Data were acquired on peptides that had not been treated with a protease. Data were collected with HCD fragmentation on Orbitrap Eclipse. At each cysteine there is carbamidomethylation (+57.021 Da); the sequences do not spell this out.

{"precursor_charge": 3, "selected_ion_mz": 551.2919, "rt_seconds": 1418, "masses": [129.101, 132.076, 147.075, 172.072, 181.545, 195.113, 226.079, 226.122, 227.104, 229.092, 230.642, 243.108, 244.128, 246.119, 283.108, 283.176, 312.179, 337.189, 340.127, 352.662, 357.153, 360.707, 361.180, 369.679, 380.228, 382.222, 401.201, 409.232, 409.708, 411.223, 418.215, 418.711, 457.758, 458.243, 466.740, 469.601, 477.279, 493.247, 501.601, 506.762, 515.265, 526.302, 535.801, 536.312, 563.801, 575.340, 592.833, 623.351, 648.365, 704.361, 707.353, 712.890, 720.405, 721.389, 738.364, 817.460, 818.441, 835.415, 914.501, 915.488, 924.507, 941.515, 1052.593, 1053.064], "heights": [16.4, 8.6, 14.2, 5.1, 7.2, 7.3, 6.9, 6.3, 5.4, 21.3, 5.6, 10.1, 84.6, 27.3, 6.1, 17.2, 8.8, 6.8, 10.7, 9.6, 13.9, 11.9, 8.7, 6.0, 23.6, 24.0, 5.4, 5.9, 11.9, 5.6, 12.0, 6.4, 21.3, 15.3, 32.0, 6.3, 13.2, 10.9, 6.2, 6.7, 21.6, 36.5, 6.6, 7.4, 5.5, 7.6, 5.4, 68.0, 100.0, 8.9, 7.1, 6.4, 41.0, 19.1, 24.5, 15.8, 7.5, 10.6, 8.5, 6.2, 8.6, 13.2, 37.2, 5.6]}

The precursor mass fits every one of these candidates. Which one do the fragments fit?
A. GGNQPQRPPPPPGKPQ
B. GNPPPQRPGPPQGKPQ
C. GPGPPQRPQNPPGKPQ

Option A, GGNQPQRPPPPPGKPQ. The matched b and y ions number 22 for A, 3 for B and 9 for C.

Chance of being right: 0.99
Identified fragments: y1 = 147.08 | int(GN) = 172.07 | int(PP) = 195.11 | y2-NH3 = 227.10 | b3 = 229.09 | int(NQ) = 243.11 | y2 = 244.13 | int(PGK) = 283.18 | y6++ = 312.18 | b4-NH3 = 340.13 | b4 = 357.15 | y7++ = 360.71 | b7++ = 369.68 | int(PPGK) = 380.23 | int(PQR) = 382.22 | y8++ = 409.23 | b8++ = 418.22 | y9++ = 457.76 | b9++ = 466.74 | int(PPPGK) = 477.28 | b10-NH3++ = 506.76 | b10++ = 515.27 | y5 = 526.30 | y10++ = 535.80 | b11++ = 563.80 | y6 = 623.35 | y12++ = 648.37 | y7 = 720.41 | b7 = 738.36 | y8 = 817.46 | b8 = 835.42 | y9 = 914.50